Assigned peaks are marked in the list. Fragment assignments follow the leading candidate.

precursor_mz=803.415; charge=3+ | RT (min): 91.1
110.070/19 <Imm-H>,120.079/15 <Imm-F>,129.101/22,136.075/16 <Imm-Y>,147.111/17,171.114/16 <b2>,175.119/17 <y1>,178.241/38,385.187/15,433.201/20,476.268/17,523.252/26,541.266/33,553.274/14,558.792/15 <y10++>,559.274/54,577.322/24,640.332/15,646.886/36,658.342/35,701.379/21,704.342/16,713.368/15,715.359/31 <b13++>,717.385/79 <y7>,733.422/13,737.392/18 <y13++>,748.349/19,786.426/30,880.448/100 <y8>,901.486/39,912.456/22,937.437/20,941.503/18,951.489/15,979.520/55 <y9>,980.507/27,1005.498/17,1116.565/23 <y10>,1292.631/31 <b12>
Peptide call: GLETGKDSFPIFHVYPSSSLAR
Estimated confidence: 90%
Modifications: none | Chemical formula: C110H166N28O33 | Monoisotopic mass: 2407.2172 Da | Intensity explained: 41% | Precursor neutral mass: 2407.223 Da

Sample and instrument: Proteins were digested with trypsin. Precursor fragmentation: HCD.